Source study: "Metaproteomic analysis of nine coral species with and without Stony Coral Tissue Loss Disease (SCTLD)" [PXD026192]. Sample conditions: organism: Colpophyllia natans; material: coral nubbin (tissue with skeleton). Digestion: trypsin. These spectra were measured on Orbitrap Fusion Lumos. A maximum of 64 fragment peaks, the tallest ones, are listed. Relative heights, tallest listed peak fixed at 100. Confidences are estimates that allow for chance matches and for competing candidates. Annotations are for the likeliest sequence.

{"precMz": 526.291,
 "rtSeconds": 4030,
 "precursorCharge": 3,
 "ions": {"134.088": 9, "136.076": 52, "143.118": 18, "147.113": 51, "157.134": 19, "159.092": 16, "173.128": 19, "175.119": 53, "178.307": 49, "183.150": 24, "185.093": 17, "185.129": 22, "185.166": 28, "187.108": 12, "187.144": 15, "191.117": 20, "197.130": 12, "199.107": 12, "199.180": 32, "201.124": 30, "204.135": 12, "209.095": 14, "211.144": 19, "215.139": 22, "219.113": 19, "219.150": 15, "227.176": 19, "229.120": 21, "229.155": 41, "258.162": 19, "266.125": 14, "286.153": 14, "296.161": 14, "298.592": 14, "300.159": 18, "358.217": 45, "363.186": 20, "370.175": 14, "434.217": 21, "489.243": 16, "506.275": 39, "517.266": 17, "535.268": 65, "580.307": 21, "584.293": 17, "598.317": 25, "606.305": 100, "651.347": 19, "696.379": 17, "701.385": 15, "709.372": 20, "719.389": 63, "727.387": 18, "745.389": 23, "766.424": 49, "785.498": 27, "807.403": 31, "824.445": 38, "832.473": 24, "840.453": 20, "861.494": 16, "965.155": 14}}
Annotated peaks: y6 = 606.305 | y5 = 535.268 | y7 = 719.389 | y1 = 175.119 | b6 = 598.317 | y8 = 832.473 | b7 = 745.389 | y4 = 434.217 | b6-H2O = 580.307 | y3 = 363.186 | b8-H2O = 840.453 | b7-H2O = 727.387 | y7-H2O = 701.385 | b4-H2O = 370.175
Top hit: QASTPIFLLATAGMR [99%]
Mods: none
Elemental formula: C70H117N19O20S
Calculated monoisotopic mass: 1575.8443 Da
Explained intensity: 30%
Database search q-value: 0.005
Neutral mass: 1575.851 Da